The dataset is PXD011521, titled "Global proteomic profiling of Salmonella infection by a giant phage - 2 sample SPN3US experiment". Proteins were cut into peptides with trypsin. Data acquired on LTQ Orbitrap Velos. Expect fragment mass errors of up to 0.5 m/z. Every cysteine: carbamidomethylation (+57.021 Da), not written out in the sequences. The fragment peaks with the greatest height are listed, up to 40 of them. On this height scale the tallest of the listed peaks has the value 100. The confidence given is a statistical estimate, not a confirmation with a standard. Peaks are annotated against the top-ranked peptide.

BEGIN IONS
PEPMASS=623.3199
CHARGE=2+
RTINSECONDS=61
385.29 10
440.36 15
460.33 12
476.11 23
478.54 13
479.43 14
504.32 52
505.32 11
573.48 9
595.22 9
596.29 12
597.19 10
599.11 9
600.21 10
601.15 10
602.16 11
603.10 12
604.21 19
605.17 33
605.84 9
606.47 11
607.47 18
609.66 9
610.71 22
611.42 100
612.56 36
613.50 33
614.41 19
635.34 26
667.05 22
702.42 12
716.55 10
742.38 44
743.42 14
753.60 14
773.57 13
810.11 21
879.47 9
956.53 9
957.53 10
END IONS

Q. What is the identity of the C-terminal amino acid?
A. R = arginine.

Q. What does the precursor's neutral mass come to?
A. Take the m/z, subtract 1.00728, multiply what remains by 2, and you get 1244.625 Da.

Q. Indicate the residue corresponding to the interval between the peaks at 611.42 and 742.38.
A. They sit 130.96 apart, and that matches methionine (M) (residue mass 131.04).

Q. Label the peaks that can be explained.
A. y3 = 385.29 | y7^2 = 440.36 | b5 = 504.32 | b5+i = 505.32 | y5 = 611.42 | y5+i = 612.56 | b6 = 635.34 | y6 = 742.38 | y6+i = 743.42 | y7 = 879.47 | b9-18 = 956.53 | b9-17 = 957.53

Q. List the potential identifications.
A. [Gln->pyro-Glu]-QLAAHMPEIPR, 99%

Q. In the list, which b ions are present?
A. b5 and b6.

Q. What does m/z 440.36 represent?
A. That's y7^2 at m/z 440.36, in other words the last 7 residues (HMPEIPR), charge 2+.

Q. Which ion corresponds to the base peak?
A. At m/z 611.42: y5, corresponding to the last 5 residues (PEIPR), charge 1+.

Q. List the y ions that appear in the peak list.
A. y3, y5, y6 and y7.